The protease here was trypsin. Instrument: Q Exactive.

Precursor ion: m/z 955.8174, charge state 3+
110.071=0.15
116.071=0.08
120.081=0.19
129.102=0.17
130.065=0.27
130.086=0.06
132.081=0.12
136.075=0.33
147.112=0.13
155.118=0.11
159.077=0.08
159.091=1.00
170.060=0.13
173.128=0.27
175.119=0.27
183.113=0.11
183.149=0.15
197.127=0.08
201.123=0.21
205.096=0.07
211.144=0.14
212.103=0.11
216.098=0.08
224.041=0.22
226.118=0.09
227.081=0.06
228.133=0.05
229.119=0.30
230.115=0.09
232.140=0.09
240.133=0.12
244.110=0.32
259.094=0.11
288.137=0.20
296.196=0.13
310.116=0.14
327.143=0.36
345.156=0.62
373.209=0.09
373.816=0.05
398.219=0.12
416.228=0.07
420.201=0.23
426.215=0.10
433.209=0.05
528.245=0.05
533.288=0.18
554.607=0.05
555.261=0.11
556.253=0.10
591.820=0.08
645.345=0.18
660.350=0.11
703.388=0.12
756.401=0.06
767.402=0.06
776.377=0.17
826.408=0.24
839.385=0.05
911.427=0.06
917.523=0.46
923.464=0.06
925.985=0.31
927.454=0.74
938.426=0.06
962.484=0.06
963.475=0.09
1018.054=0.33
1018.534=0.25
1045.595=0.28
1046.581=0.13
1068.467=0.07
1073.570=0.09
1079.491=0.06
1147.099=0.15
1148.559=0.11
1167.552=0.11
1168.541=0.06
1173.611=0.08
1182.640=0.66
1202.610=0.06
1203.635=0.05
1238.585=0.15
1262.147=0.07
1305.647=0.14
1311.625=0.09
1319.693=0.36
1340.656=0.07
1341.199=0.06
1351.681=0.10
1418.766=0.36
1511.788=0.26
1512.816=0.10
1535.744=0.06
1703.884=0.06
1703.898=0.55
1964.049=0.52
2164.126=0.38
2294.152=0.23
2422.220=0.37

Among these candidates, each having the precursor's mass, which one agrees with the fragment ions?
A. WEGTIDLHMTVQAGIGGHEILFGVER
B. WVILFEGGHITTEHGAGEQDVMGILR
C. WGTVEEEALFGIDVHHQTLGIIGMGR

(C)
b and y ions matched: 2 for A, 1 for B and 22 for C.

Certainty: 0.99
Matched peaks:
| m/z | ion |
|---|---|
| 159.091 | imm W |
| 1182.640 | y11 |
| 345.156 | b3 |
| 1703.898 | y16 |
| 1964.049 | y18 |
| 917.523 | y9 |
| 2164.126 | y20 |
| 2422.220 | y22 |
| 327.143 | b3-H2O |
| 1418.766 | y13 |
| 1319.693 | y12 |
| 1018.054 | y19²⁺ |
| 244.110 | b2 |
| 925.985 | y17²⁺ |
| 229.119 | VE internal |
| 1045.595 | y10 |
| 173.128 | TV-CO internal |
| 175.119 | y1 |
| 420.201 | y4 |
| 201.123 | TV internal |
| 120.081 | imm F |
| 533.288 | y5 |
| 110.071 | imm H |
| 1147.099 | y21²⁺ |
| 703.388 | y7 |
| 660.350 | y12²⁺ |
| 259.094 | EE internal |
| 555.261 | b5-H2O |
| 183.113 | TV-H2O internal |
| 212.103 | QT-H2O internal |
| 426.215 | b4-H2O |
| 232.140 | y2 |
| 1073.570 | y20-H2O²⁺ |
| 230.115 | QT internal |
| 159.077 | GT internal |
| 591.820 | y11²⁺ |
| 205.096 | FG internal |
| 767.402 | y14²⁺ |
| 1202.610 | y22-H2O²⁺ |
| 433.209 | FGID internal |